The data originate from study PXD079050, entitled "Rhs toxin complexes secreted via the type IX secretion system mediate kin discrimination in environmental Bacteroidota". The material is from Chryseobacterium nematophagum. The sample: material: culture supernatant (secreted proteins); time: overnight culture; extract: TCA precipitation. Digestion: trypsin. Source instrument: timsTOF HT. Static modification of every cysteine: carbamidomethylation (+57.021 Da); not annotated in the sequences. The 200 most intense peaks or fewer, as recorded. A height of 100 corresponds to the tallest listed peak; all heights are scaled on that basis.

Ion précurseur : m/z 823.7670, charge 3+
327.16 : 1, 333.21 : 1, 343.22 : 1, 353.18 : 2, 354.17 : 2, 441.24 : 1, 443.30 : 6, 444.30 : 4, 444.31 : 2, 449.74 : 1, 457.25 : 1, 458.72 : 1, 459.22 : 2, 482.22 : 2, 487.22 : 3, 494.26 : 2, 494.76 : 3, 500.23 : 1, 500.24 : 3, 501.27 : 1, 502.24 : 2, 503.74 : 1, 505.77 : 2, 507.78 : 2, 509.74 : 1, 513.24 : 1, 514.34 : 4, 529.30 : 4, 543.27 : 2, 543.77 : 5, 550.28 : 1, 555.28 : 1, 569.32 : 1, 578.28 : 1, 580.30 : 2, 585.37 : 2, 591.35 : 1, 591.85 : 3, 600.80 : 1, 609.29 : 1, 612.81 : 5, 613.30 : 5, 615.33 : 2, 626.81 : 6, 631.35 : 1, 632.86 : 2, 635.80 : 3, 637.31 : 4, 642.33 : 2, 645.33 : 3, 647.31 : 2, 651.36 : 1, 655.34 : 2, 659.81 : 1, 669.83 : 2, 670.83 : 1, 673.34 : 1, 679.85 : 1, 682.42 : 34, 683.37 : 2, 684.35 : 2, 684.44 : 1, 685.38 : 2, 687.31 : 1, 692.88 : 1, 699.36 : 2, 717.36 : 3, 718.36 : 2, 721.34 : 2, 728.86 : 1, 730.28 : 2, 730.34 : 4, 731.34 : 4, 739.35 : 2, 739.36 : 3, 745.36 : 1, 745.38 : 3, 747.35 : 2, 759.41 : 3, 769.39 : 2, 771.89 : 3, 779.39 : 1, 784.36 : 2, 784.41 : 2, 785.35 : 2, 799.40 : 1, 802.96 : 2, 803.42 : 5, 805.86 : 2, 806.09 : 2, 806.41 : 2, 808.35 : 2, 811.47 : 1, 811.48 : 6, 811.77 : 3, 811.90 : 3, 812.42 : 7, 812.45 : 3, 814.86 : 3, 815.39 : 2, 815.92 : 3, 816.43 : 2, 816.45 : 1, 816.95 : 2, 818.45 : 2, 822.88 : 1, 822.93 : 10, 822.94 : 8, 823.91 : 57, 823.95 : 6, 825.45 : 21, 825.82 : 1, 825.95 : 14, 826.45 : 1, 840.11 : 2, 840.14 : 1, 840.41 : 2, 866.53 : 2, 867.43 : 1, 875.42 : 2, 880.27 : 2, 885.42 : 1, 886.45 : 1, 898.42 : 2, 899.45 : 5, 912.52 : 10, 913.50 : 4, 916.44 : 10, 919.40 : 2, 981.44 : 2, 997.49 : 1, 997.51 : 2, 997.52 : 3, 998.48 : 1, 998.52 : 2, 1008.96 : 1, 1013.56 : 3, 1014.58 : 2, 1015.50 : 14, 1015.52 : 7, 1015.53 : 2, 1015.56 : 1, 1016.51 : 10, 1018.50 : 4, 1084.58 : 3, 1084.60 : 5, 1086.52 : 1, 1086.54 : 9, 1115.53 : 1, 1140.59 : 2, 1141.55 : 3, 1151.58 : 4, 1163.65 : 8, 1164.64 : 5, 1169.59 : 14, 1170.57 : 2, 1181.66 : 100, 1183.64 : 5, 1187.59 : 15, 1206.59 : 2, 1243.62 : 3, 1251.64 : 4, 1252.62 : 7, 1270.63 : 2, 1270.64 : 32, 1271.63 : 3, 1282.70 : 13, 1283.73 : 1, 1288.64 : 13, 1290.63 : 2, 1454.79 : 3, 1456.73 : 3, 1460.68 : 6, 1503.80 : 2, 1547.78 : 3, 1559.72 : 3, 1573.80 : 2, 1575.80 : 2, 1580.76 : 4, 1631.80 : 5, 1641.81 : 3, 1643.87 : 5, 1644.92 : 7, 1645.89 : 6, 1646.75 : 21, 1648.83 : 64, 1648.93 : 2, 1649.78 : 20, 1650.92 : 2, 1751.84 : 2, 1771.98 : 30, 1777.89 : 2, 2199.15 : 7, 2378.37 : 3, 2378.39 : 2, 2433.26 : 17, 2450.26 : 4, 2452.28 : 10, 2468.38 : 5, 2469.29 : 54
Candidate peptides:
#1 GNVDTKTAEVATTPATTEPAAPAKK (high, 99%)
Chemical formula: C105H177N29O39
Share of listed intensity explained: 36%
Cleavages seen: 15 of 24
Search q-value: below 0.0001
Source protein: DUF1573 domain-containing protein (D1632_06425, A0A3M7LBB2)
Position in protein: 117-141
Taxon: Chryseobacterium nematophagum
Order taken from the database: G1-V3, D4-T5, K6-E9, P22-K25
Fragment annotation: y12 = 1181.66; prec = 2469.29; y7 = 682.42; b12 = 1187.59; b10 = 1015.50; b12-18 = 1169.59; b13 = 1288.64; y13 = 1282.70; b9 = 916.44; y9 = 912.52; b11 = 1086.54; y12-18 = 1163.65; y22 = 2199.15; y4 = 443.30; y8 = 811.48; y11 = 1084.60; y12-17 = 1164.64; b11^2 = 543.77; y5 = 514.34; b13-17 = 1271.63; PATTE internal = 500.24; b5 = 487.22; y10 = 1013.56; b17-17 = 1641.81; y15 = 1454.79; b15 = 1456.73; y14-18^2 = 683.37; b13-18 = 1270.63; b12-17 = 1170.57; b14-18^2 = 684.35; y6 = 585.37; b8-18 = 769.39; b9-18 = 898.42; a5 = 459.22; y13-18^2 = 632.86; b10-18 = 997.49; b10-17 = 998.48; b16^2 = 779.39; b9^2 = 458.72; b18-18^2 = 885.42; b15^2 = 728.86